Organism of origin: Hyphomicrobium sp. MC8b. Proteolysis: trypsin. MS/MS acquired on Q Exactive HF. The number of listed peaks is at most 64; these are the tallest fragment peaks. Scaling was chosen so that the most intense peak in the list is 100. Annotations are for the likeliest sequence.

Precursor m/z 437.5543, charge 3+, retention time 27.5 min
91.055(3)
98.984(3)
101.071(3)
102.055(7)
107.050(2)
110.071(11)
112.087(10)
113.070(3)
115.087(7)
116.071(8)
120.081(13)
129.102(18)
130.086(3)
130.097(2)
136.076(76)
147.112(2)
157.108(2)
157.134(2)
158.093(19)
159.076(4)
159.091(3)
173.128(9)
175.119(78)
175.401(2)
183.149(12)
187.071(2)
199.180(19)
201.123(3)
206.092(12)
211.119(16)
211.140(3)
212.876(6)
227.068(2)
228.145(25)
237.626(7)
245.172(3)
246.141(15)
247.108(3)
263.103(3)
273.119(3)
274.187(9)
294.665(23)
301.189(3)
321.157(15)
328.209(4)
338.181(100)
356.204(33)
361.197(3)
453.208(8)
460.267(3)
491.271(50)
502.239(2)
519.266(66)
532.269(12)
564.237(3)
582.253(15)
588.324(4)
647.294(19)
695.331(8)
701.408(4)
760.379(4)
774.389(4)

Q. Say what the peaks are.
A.
175.119,y(1) +R
338.181,y(2) +Y
453.208,y(3) +D
582.253,y(4) +E
695.331,y(5) +I
228.145,b(2) +AR
356.204,b(3) +Q
519.266,b(4) +Y
157.108,y(1)-H2O
158.093,y(1)-NH3
321.157,y(2)-NH3
564.237,y(4)-H2O
211.119,b(2)-NH3
502.239,b(4)-NH3
328.209,a(3)
491.271,a(4)
101.071,Q immonium
102.055,E immonium
112.087,R-NH3 immonium
136.076,Y immonium

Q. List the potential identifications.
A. ARQYPIEDYR, near certain, 99%